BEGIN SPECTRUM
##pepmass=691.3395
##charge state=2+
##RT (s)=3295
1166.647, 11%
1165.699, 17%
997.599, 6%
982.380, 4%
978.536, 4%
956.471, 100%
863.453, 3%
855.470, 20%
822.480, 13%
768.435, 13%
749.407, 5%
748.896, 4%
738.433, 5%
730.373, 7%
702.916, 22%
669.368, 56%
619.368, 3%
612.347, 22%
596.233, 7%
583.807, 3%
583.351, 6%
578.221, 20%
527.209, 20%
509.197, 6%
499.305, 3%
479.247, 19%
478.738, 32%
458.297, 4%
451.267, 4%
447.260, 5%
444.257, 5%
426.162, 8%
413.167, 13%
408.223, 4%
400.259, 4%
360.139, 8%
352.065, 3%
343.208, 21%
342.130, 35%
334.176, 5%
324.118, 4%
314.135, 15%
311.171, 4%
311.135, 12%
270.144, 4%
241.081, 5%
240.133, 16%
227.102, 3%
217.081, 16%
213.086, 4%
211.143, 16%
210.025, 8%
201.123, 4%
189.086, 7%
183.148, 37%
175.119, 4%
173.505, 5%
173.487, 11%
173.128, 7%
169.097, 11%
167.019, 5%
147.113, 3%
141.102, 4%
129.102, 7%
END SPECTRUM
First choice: [Gln->pyro-Glu]-QAQDTSVGPATPAR 99%
Mods: cyclisation to pyroglutamate on the N-terminus | Matched intensity: 26% | Bond coverage: 9 of 13 | Protein match: Receptor-interacting serine/threonine-protein kinase 3 (Ripk3, Q9QZL0) | Protein positions: 364-377 | Organism: Mus musculus | Observed mass: 1380.664 Da | Order not shown by the fragments: Q1-Q3, P9-A10, P12-A13
Peak assignments:
* 175.119 = y1
* 270.144 = int PAT
* 311.135 = b3
* 343.208 = y3
* 426.162 = b4
* 444.257 = y4
* 509.197 = b5-H2O
* 527.209 = b5
* 596.233 = b6-H2O
* 612.347 = y6
* 669.368 = y7
* 768.435 = y8
* 855.470 = y9

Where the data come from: The sample derives from Mus musculus. Protease: trypsin. The instrument in this experiment was Orbitrap Fusion Lumos; ions were fragmented by HCD.